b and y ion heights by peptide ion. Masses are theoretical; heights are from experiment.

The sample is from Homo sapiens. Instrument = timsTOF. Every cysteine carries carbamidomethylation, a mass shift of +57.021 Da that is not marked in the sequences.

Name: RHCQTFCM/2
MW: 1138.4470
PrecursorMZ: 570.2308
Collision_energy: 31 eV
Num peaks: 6
294.167 549 b2
310.089 423 y2
454.198 351 b3
558.205 661 y4
683.304 979 b5
830.373 999 b6

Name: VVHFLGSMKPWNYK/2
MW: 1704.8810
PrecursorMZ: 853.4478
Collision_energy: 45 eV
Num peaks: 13
310.176 661 y2
336.203 925 b3
424.219 720 y3
483.271 823 b4
596.355 764 b5
610.298 999 y4
653.377 735 b6
707.351 720 y5
835.446 426 y6
966.487 573 y7
1110.540 676 y9
1223.624 529 y10
1370.693 646 y11

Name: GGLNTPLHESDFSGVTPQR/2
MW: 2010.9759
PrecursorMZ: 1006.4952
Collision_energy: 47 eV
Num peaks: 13
400.230 25 y3
443.225 89 b5
501.278 177 y4
657.368 266 y6
744.400 116 y7
790.421 83 b8
891.468 212 y8
919.463 105 b9
1006.495 999 y9
1093.527 116 y10
1121.522 22 b11
1222.570 78 y11
1412.644 123 b14

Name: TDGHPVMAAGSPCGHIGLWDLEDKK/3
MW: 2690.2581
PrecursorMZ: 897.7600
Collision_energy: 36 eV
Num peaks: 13
275.208 571 y2
411.162 856 b4
552.290 907 y9²⁺
607.283 102 b6
632.361 560 y5
738.324 662 b7
809.361 255 b8
880.398 999 b9
972.946 948 b19²⁺
1024.452 92 b11
1103.573 714 y9
1141.059 887 y21²⁺
1273.084 408 b24²⁺

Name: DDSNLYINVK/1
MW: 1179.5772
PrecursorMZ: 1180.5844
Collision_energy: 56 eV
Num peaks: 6
473.308 605 y4
636.372 464 y5
708.284 999 b6
821.368 806 b7
935.411 298 b8
950.531 561 y8

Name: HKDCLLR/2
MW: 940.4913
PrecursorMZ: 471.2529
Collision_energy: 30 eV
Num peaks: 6
266.161 539 b2
381.188 400 b3
401.287 339 y3
561.318 999 y4
676.345 874 y5
804.440 804 y6

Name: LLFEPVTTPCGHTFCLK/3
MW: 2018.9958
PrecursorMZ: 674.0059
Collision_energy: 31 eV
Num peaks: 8
374.244 645 b3
503.286 461 b4
661.305 446 y11²⁺
759.366 784 y13²⁺
862.424 799 y7
897.421 400 y15²⁺
1022.455 999 y8
1119.507 476 y9

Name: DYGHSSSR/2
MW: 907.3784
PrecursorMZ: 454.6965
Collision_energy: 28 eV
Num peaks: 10
262.151 129 y2
279.098 165 b2
336.119 122 b3
349.183 625 y3
436.215 999 y4
473.178 271 b4
560.210 174 b5
573.274 416 y5
630.295 955 y6
647.242 116 b6

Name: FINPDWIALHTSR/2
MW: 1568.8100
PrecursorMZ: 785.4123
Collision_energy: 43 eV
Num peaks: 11
262.151 928 y2
363.199 725 y3
375.203 999 b3
500.258 734 y4
587.282 530 b5
613.342 300 y5
684.379 893 y6
797.463 371 y7
1098.569 981 y9
1195.622 460 y10
1309.665 371 y11

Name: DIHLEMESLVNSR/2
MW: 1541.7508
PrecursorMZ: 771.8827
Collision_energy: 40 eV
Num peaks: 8
366.177 999 b3
475.262 885 y4
479.261 961 b4
608.304 734 b5
675.378 708 y6
804.421 557 y7
1064.504 278 y9
1177.588 531 y10